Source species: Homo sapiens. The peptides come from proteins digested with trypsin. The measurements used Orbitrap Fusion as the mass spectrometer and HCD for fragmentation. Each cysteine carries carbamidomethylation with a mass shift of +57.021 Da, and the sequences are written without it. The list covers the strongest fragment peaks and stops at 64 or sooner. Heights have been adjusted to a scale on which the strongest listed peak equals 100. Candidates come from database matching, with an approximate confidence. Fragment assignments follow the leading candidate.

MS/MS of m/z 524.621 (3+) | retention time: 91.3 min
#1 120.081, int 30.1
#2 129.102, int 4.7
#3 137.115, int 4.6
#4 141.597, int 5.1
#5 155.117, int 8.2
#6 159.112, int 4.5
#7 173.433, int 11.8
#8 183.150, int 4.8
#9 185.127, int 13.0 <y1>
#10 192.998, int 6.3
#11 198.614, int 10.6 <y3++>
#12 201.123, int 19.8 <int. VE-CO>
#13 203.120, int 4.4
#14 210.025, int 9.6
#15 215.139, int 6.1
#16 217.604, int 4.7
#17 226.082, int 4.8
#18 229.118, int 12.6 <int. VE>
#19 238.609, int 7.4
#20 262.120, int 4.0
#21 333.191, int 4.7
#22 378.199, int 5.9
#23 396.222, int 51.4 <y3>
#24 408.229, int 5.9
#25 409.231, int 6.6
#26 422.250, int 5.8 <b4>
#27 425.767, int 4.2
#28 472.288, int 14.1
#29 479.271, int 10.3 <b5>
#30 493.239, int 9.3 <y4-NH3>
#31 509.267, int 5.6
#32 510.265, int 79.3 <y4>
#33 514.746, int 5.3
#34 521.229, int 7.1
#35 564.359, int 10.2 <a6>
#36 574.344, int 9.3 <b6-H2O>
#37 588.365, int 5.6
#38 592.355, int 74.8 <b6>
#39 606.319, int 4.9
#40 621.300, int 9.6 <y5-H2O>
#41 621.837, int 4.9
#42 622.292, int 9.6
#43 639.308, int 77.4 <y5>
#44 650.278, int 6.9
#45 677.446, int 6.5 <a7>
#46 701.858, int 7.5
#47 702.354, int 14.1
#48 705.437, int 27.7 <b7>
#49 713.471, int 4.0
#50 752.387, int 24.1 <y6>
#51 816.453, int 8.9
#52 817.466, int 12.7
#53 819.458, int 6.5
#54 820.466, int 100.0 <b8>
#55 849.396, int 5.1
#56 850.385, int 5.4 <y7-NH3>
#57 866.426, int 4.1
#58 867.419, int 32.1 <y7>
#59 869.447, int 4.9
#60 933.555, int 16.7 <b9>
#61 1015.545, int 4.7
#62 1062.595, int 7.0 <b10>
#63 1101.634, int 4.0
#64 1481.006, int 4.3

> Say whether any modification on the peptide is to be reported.
Yes, it carries a heavy SILAC label on K1 and a heavy SILAC label on R14.

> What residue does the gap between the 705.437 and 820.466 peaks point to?
The residue mass of aspartate (D) is 115.027, which matches the gap of 115.029.

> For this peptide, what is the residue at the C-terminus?
That is arginine (R).

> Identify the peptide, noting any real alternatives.
#1 K[+8.0142]GVEGLIDIENPNR[+10.0083] | very high

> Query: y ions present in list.
y1, y3, y4, y5, y6 and y7.

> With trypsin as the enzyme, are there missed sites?
None.

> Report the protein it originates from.
28 kDa heat- and acid-stable phosphoprotein (PDAP1, Q13442), residues 75 to 88.

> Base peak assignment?
m/z 820.466 represents b8, namely the first 8 residues (KGVEGLID), charge 1+.